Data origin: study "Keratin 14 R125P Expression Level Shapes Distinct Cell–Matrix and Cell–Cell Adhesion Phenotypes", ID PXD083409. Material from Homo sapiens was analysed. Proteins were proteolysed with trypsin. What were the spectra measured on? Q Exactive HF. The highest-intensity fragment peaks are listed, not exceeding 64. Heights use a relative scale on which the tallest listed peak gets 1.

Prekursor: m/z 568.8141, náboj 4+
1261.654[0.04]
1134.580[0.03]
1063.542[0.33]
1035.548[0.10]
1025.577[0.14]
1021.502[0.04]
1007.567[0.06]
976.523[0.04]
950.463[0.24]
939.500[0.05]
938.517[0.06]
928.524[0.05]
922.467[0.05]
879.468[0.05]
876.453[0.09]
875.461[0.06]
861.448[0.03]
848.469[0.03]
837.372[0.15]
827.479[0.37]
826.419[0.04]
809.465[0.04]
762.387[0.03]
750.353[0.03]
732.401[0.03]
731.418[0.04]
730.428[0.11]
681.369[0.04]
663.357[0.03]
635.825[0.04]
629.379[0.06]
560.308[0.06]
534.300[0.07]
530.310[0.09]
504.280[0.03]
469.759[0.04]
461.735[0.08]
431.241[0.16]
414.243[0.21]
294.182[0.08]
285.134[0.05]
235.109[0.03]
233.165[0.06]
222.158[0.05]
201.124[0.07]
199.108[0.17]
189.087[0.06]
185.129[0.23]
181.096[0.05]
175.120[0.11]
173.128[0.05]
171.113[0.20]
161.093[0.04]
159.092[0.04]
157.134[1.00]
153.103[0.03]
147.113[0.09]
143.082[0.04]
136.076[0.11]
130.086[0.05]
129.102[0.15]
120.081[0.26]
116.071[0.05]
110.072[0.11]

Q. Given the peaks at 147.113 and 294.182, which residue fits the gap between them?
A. Observed 147.069, residue mass 147.068, matched to phenylalanine (F).

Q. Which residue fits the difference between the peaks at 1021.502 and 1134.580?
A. Here the gap is 113.078, a match for leucine or isoleucine (L/I) with its residue mass of 113.084.

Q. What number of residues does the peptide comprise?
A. Residues: 20.

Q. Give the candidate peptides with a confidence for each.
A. AISTTFERDILPTPTVVHFK
Estimated confidence: 99%

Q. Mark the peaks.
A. 147.113 [y1], 294.182 [y2], 431.241 [y3], 530.310 [y4], 629.379 [y5], 730.428 [y6], 827.479 [y7], 414.243 [y7(2+)], 928.524 [y8], 1025.577 [y9], 185.129 [b2], 1021.502 [b9], 1134.580 [b10], 129.102 [y1-H2O], 130.086 [y1-NH3], 809.465 [y7-H2O], 1007.567 [y9-H2O], 1035.548 [y18-H2O(2+)], 157.134 [a2], 161.093 [internal ST-CO], 171.113 [internal PT-CO], 173.128 [internal IS-CO], 181.096 [internal PT-H2O], 189.087 [internal ST], 199.108 [internal PT], 201.124 [internal IS], 285.134 [internal HF], 681.369 [internal PTVVHF], 110.072 [Imm-H], 120.081 [Imm-F]

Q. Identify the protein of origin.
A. Tensin-4 (TNS4, Q8IZW8), residues 604 to 623.